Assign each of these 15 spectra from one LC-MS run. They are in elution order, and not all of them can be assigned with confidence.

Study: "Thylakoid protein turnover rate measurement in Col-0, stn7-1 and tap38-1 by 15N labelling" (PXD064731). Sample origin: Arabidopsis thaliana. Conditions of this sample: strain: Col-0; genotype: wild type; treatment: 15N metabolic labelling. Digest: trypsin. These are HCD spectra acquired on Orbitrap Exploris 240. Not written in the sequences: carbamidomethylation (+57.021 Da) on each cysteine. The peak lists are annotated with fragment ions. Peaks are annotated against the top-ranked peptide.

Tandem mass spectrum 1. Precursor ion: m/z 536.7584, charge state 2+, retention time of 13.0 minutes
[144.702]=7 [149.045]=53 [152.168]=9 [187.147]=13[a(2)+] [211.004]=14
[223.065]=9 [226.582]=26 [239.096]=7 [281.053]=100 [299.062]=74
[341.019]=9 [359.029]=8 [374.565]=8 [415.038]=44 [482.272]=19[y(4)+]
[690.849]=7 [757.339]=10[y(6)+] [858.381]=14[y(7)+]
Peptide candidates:
1. LTTCDPHTK, very likely, 85%
Mass error: +0.3 ppm | Precursor neutral mass: 1071.502 Da

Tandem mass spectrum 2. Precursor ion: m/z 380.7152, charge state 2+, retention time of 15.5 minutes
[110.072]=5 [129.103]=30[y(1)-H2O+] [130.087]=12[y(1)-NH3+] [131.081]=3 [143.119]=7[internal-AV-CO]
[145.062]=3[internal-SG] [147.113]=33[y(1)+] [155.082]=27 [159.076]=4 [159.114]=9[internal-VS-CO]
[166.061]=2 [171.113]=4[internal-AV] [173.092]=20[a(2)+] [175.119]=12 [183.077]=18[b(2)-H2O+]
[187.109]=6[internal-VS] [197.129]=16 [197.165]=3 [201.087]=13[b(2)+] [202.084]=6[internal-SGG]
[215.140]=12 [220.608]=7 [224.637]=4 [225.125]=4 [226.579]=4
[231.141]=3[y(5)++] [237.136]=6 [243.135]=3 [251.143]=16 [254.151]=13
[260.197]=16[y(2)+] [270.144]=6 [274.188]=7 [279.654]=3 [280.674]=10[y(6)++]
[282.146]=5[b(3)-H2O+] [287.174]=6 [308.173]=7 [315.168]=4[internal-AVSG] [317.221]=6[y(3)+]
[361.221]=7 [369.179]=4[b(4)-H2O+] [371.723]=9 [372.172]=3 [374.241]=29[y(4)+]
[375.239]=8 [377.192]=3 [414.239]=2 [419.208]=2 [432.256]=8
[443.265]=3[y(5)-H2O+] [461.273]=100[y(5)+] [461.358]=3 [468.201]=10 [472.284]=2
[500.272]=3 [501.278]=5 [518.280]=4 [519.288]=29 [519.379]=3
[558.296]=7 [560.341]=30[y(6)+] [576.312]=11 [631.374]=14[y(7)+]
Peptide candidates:
1. EAVSGGLK, near certain, 99%
Mass error: +4.2 ppm | Precursor neutral mass: 759.416 Da

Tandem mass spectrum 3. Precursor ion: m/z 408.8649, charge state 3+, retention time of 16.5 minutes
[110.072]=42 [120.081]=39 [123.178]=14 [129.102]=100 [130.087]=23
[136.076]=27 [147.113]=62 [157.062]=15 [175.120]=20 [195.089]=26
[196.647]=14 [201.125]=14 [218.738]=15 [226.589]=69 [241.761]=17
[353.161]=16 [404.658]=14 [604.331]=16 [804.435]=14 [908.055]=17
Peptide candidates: unknown
Precursor neutral mass: 1223.573 Da

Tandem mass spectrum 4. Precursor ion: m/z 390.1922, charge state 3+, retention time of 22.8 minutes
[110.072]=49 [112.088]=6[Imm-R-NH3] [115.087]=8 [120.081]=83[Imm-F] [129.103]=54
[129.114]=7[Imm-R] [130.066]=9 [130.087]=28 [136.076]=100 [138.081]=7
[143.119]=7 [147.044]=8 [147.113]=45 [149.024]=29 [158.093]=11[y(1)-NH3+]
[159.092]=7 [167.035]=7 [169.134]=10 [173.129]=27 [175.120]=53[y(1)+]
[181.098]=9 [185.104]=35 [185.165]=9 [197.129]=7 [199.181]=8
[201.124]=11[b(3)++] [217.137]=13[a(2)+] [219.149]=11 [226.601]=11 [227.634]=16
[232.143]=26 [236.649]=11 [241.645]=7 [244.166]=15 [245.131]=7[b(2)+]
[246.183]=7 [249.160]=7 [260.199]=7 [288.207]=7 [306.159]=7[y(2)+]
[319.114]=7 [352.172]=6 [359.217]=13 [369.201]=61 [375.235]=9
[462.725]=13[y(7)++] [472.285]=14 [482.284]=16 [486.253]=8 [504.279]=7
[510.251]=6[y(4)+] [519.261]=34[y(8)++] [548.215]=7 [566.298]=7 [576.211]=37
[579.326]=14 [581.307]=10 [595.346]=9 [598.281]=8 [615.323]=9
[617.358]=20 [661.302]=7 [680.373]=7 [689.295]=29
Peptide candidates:
1. MIREEGFMR, likely, 70%
Precursor neutral mass: 1167.555 Da

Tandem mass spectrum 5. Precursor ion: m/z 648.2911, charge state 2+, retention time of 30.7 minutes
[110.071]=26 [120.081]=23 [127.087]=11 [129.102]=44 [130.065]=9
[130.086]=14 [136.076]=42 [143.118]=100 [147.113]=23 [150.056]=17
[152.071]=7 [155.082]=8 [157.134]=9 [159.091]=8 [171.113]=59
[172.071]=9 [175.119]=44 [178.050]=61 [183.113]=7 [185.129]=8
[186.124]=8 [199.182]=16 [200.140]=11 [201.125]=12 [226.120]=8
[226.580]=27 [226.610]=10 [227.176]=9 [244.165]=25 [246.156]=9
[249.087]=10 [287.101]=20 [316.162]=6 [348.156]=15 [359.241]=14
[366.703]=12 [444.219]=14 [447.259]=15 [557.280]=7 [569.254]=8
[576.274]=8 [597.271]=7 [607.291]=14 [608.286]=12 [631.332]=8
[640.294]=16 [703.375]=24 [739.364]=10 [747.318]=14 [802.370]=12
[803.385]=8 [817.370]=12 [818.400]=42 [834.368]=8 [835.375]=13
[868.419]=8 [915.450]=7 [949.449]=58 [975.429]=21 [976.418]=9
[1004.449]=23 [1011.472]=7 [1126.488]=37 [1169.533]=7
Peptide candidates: not identified
Precursor neutral mass: 1294.568 Da

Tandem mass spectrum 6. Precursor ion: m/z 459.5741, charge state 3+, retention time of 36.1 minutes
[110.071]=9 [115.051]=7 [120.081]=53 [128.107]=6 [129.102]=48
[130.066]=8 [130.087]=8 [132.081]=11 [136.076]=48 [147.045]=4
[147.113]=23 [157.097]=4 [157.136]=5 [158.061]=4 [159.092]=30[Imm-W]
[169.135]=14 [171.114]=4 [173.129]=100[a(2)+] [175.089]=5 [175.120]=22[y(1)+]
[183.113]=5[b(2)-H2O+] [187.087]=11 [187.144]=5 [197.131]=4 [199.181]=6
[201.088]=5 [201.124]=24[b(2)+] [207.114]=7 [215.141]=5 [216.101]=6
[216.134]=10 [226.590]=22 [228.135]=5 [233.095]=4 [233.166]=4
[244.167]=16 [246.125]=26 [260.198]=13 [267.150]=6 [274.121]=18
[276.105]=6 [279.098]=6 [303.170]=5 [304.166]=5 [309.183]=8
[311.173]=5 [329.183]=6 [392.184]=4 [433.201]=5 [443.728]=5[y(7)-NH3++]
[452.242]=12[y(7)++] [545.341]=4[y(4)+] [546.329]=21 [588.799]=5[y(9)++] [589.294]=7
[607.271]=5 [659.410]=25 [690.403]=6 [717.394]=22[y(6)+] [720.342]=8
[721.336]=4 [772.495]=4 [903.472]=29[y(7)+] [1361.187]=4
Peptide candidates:
1. TVSWWGDEIKR, likely, 70%
Precursor neutral mass: 1375.700 Da

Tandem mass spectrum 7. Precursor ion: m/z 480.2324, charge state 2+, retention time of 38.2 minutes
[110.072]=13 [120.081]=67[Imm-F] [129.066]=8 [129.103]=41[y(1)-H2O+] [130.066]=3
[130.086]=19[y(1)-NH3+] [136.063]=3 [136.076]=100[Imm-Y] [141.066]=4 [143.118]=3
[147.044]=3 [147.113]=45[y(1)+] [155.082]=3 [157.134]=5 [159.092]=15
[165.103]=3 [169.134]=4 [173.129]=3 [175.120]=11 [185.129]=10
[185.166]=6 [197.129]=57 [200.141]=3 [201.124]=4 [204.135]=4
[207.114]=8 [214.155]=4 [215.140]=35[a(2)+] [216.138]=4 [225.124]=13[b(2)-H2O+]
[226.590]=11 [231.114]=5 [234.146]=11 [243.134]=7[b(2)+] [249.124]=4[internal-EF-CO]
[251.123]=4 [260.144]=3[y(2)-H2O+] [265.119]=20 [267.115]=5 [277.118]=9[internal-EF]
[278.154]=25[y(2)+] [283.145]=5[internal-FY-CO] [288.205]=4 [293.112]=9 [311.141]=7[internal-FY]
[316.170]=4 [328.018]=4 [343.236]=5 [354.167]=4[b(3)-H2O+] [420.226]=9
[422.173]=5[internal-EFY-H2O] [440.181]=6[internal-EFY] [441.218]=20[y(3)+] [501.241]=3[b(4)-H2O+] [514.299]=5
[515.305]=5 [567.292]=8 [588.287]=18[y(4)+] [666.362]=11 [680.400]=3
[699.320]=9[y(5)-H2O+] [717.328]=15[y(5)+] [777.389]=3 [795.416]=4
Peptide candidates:
1. ELEFYMK, very likely, 90%
Mass error: +3.4 ppm | Precursor neutral mass: 958.450 Da

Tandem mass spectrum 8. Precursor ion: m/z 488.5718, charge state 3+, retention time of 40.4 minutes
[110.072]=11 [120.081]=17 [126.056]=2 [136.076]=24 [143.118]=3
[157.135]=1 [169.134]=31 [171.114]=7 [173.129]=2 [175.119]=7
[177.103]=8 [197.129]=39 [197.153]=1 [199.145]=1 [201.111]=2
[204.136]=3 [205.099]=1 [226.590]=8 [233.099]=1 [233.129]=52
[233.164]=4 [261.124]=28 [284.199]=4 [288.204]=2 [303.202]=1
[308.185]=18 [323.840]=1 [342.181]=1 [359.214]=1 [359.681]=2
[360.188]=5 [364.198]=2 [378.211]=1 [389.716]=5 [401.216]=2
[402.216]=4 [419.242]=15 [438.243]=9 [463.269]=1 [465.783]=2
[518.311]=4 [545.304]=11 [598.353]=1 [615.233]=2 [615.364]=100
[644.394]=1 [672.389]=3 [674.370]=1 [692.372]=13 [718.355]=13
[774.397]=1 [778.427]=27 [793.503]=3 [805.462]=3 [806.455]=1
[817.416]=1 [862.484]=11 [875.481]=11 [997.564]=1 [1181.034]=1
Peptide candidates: no confident match
Precursor neutral mass: 1462.694 Da

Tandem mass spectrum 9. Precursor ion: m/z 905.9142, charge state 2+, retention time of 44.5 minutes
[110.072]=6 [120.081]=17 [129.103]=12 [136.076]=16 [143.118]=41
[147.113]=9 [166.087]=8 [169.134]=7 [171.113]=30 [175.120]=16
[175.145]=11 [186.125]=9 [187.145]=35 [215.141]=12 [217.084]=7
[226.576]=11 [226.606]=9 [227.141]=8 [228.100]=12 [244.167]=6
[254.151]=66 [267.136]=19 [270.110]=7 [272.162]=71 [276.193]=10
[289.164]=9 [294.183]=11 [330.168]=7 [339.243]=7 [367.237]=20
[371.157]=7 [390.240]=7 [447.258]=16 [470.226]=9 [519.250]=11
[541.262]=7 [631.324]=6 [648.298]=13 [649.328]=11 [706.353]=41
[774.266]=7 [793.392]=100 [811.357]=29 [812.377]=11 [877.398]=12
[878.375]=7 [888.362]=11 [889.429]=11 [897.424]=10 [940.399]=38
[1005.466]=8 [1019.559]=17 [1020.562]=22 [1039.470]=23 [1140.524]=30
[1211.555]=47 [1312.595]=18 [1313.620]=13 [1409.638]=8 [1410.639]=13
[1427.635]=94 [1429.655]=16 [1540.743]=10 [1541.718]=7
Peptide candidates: no peptide assigned
Precursor neutral mass: 1809.814 Da
Several fragments fit a peptide of similar m/z: GITINTATVEYETENR, charge 2, m/z 905.94; its peaks: b(2)+ 171.113, y(1)+ 175.120, b(3)+ 272.162, y(2)+ 289.164, y(4)+ 519.250, y(5)+ 648.298, y(6)+ 811.357, y(7)+ 940.399, y(8)+ 1039.470, y(9)+ 1140.524, y(10)+ 1211.555, y(11)+ 1312.595

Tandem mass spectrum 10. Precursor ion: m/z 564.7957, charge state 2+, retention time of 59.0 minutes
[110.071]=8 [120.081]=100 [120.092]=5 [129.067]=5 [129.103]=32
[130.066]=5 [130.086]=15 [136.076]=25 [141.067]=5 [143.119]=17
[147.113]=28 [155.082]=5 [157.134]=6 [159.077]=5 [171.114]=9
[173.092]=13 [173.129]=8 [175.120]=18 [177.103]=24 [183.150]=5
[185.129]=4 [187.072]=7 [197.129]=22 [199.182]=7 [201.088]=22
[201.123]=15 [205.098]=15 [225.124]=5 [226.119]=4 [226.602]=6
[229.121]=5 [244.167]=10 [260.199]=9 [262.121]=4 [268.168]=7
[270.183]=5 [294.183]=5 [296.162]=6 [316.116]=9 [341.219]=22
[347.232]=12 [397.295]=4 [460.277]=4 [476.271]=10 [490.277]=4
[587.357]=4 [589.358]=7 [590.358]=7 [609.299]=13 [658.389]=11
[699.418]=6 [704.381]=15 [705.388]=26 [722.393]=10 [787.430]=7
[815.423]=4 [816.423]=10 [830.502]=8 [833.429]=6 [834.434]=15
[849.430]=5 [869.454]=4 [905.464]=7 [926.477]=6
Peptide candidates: none found
Precursor neutral mass: 1127.577 Da

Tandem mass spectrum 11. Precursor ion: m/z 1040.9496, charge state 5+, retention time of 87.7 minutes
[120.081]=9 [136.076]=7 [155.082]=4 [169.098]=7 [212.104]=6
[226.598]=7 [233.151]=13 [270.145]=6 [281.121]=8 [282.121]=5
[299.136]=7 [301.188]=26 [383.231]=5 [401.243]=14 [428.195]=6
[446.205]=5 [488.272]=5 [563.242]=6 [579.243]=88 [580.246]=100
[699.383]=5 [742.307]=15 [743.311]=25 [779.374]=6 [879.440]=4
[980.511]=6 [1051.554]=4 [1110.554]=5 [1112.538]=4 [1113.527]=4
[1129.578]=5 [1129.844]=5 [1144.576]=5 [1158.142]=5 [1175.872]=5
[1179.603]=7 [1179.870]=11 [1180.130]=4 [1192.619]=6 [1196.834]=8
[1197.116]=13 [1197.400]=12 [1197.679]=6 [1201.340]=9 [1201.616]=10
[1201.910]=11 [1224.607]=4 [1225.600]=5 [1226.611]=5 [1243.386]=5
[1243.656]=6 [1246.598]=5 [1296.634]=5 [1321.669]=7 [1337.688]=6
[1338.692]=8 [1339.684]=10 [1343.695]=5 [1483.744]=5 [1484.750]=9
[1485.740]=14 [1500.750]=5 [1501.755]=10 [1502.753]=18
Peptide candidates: unknown
Precursor neutral mass: 5199.712 Da

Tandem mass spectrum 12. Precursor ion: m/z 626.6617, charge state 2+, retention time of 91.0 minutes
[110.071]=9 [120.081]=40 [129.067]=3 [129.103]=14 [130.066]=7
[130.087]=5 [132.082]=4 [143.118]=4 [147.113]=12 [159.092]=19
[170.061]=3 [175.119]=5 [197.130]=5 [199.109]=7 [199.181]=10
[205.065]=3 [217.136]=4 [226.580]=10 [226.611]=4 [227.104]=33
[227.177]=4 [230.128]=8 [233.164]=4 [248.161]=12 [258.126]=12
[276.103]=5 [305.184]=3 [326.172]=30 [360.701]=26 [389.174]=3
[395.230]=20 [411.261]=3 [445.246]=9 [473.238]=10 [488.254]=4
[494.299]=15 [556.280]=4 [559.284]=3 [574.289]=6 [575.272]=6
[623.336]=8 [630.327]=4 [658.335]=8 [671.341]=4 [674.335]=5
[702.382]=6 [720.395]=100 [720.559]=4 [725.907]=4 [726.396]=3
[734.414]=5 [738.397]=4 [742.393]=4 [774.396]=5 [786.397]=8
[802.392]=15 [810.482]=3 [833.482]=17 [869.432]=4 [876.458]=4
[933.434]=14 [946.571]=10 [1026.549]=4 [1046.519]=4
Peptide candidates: not identified
Precursor neutral mass: 1251.309 Da
Several fragments fit a peptide of similar m/z: WAM(+15.99)LGVAGMLLPEVFTK, charge 3, m/z 627.00; its peaks: y(1)+ 147.113, y(2)+ 248.161, b(2)+ 258.126, y(3)+ 395.230, y(4)+ 494.299, y(5)+ 623.336, b(6)+ 674.335, y(6)+ 720.395, b(8)+ 802.392, y(7)+ 833.482, b(9)+ 933.434, b(10)+ 1046.519

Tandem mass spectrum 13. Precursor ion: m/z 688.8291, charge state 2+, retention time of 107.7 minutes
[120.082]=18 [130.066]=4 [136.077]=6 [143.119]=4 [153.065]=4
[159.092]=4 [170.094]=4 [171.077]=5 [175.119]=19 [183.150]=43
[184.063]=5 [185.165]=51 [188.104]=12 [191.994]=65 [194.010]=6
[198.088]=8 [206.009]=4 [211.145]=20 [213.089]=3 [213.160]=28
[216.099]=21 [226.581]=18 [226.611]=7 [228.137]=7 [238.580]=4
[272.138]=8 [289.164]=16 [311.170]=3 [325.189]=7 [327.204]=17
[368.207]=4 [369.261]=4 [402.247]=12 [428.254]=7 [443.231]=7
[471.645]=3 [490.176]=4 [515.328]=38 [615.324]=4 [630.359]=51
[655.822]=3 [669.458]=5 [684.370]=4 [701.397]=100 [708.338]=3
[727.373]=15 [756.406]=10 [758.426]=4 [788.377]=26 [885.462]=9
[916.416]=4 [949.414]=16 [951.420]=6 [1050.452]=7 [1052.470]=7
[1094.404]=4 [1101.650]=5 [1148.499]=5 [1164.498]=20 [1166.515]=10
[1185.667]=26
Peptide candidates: no peptide assigned
Precursor neutral mass: 1375.644 Da

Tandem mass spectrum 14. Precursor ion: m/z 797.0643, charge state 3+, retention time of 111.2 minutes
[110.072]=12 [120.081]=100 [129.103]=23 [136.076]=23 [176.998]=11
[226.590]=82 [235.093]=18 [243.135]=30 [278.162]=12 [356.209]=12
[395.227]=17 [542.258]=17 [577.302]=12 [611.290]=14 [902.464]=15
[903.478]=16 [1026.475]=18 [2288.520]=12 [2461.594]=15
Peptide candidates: no peptide assigned
Precursor neutral mass: 2388.171 Da

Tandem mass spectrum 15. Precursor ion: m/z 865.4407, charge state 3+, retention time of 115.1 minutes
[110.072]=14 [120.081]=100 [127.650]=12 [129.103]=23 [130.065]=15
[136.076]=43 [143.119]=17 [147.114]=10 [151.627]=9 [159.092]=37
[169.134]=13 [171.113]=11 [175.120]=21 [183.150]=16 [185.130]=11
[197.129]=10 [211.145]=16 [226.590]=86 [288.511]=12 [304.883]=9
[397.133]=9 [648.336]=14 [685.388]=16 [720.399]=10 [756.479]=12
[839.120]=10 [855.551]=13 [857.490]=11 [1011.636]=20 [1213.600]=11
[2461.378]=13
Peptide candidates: not identified
Precursor neutral mass: 2593.300 Da